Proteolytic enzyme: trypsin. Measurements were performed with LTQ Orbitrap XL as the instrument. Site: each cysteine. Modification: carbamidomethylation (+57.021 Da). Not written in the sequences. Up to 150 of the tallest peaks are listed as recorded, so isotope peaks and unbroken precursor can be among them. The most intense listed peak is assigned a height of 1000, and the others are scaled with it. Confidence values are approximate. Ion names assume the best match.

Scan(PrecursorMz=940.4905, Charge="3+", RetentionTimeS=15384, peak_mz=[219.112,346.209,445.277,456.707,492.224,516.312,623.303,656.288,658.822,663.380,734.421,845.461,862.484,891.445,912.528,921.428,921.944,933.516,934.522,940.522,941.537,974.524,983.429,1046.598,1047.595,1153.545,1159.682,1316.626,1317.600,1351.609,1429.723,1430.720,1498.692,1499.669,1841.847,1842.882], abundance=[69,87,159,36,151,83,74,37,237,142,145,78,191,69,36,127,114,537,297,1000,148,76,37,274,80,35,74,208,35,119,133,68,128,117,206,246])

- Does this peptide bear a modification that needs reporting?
  Negative.

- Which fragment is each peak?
  346.209 (y3), 445.277 (y4), 516.312 (y5), 663.380 (y6), 734.421 (y7), 862.484 (y8), 933.516 (y9), 1046.598 (y10), 1159.682 (y11), 845.461 (y16 2+), 623.303 (b11 2+), 1316.626 (b12), 658.822 (b12 2+), 1429.723 (b13), 219.112 (int(AF)), 934.522 (y9 M+1), 1047.595 (y10 M+1), 1430.720 (b13 M+1)

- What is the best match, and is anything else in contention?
  IVSVRSEEETDALCALIAQAFAVQAK
ID confidence: 99%

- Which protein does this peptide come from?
  Type III pantothenate kinase (coaX, Q88QQ0), residues 53 to 78.